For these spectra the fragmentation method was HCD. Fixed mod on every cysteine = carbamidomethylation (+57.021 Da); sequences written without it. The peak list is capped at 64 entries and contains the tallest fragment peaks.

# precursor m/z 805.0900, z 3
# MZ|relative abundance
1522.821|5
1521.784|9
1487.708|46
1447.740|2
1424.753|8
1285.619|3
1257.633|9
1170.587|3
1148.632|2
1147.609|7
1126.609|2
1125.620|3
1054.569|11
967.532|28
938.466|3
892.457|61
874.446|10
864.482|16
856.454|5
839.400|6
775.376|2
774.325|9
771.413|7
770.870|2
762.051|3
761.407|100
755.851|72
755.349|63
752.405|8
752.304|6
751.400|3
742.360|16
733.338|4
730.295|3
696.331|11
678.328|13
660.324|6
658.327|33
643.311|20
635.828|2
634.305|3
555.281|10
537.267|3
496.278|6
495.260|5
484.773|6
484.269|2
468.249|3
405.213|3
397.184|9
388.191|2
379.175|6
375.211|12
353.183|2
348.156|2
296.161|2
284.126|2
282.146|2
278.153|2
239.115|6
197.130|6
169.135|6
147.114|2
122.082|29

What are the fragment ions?
- y(1), 147.114
- y(2), 278.153
- y(3), 375.211
- y(6), 658.327
- y(7), 771.413
- y(9), 967.532
- y(9)²⁺, 484.269
- y(10), 1054.569
- y(14), 1424.753
- y(15)²⁺, 761.407
- b(2), 239.115
- b(4), 397.184
- b(7), 696.331
- b(9), 892.457
- b(10)²⁺, 495.260
- y(15)-H2O²⁺, 752.405
- y(23)-H2O²⁺, 1147.609
- b(4)-H2O, 379.175
- b(7)-H2O, 678.328
- b(8)-H2O, 775.376
- b(8)-H2O²⁺, 388.191
- b(9)-H2O, 874.446
- b(13)-H2O²⁺, 635.828
- PV-CO internal, 169.135
- PV internal, 197.130
- PGE internal, 284.126
- PPT internal, 296.161
- PPTTA internal, 468.249
- PTTPV internal, 496.278
- PPTTAS internal, 555.281

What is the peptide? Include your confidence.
{"THSAPTTPVPPTTASPVIPGEPMK": 0.99}

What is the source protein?
Circadian-associated transcriptional repressor (CIART, Q8N365), residues 304 to 327.

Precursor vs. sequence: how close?
Calculated m/z: 805.0859; error: +5.1 ppm.

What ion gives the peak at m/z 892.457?
For m/z 892.457, the assignment is b(9): the first 9 residues (THSAPTTPV), charge 1+.

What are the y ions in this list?
y1, y2, y3, y6, y7, y9, y10, y14 and y15.